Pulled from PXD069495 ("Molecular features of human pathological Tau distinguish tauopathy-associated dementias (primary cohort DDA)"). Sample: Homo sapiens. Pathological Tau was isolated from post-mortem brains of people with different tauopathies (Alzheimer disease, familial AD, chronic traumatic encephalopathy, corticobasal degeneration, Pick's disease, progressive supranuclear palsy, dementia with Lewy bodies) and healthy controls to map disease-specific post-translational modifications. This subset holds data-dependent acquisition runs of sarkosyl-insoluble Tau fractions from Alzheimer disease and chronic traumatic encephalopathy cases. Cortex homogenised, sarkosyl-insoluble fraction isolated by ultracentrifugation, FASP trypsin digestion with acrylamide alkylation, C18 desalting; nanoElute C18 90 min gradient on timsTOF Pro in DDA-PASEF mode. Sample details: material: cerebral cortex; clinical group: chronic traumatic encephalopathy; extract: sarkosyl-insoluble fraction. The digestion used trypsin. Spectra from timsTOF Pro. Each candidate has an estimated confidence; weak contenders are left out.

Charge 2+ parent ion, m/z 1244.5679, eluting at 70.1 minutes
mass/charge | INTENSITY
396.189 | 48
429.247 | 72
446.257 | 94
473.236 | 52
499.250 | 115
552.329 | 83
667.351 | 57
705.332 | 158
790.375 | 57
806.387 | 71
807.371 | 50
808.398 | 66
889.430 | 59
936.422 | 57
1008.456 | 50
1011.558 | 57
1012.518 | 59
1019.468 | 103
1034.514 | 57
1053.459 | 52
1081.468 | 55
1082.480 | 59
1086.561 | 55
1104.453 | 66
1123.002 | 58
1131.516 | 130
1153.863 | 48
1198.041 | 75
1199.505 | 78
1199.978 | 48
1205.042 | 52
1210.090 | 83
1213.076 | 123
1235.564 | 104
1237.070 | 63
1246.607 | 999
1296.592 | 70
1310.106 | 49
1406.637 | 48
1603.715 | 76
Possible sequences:
1. VGAVGDSGFVSSEDVFETGPAM(+15.99)ASR, very likely, 90%
PTMs: oxidation on M22 | Calculated mass: 2487.1224 Da | Protein match: Neuronal cell adhesion molecule (NRCAM, Q92823) | Location: 1136-1160 | Species: Homo sapiens | Observed mass: 2487.121 Da | Stretches of unproven order: V1-V4, G5-D6, S7-F9, S11-E13, D14-V15, F16-E17, G19-R25
Ion assignments:
499.250 b6
705.332 y7
790.375 b9
806.387 y8
889.430 b10
1081.468 y21^2
1082.480 y10
1235.564 p-H2O^2
1296.592 y12
1406.637 b15